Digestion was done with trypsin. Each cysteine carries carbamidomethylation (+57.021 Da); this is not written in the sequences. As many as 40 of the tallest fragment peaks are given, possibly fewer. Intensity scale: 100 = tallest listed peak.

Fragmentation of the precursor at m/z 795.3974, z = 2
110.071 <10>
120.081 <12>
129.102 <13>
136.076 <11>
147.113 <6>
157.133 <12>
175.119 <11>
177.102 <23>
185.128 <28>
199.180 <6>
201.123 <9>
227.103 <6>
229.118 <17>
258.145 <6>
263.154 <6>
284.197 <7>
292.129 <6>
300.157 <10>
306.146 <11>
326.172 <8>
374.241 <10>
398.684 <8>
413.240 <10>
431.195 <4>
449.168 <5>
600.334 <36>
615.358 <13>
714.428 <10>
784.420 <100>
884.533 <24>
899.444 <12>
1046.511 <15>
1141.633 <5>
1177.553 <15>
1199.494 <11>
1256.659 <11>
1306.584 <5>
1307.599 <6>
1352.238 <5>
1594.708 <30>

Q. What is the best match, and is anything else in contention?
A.
- IAVEMFDPSPEVQK [very high]

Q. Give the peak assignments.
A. 147.113 is y1, 374.241 is y3, 600.334 is y5, 784.420 is y7, 899.444 is y8, 1046.511 is y9, 1177.553 is y10, 185.128 is b2, 284.197 is b3, 413.240 is b4, 129.102 is y1-H2O, 258.145 is y2-NH3, 157.133 is a2, 201.123 is internal VE-CO, 227.103 is internal PE, 229.118 is internal VE, 300.157 is internal AVE, 326.172 is internal PEV, 431.195 is internal AVEM, 120.081 is F immonium

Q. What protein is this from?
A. Putative mitotic checkpoint protein bub3 (A0A3Q0KF79), residues 220 to 233.

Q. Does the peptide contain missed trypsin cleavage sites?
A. It has none.

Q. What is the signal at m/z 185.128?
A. Peak at m/z 185.128, assigned b2: the first 2 residues (IA), charge 1+.